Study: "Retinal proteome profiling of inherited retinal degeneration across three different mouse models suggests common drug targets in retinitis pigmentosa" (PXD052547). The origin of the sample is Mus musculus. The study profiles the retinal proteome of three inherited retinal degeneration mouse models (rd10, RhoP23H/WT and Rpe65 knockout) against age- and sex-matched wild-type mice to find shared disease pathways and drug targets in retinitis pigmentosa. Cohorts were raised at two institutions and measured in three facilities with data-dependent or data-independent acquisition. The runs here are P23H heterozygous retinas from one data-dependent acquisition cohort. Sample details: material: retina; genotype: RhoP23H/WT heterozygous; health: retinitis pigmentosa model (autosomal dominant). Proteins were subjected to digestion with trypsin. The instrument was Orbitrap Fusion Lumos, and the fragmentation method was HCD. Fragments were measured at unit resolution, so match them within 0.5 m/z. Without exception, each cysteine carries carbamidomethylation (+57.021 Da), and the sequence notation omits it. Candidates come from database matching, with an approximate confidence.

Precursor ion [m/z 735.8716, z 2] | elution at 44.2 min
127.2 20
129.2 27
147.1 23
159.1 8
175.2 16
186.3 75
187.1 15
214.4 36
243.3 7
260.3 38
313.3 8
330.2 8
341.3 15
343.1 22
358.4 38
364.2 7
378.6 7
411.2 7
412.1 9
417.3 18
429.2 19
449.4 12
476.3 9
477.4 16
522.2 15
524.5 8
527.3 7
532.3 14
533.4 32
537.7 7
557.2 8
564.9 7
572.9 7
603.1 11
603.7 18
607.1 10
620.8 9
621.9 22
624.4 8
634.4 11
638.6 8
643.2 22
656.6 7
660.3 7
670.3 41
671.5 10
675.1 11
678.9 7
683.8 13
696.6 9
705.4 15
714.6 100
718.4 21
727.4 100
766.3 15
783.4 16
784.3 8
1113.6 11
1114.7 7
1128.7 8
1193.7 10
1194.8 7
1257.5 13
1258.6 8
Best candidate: DAK(carb)ACVIHGTDLK
P(correct): 90%
Modified residues: carbamylation on K3
Mass error: -0.7 ppm
Explained intensity: 33%
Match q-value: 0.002
Protein match: Sodium/potassium-transporting ATPase subunit alpha-3 (Atp1a3, Q6PIC6)
Organism: Mus musculus
Measured neutral mass: 1469.729 Da
Identified fragments:
129.2 → y1-H2O+
147.1 → y1+
159.1 → a2+
243.3 → y2-NH3+
260.3 → y2+
330.2 → a3+
341.3 → b3-NH3+
358.4 → b3+
411.2 → b4-H2O+
412.1 → b4-NH3+
429.2 → b4+
476.3 → y4+
533.4 → y5+
643.2 → y11++
660.3 → a6+
670.3 → y6+
671.5 → y6+ 13C
783.4 → y7+ or b7-H2O+
1113.6 → y10+
1114.7 → y10+ 13C
1193.7 → b11-H2O+
1194.8 → b11-H2O+ 13C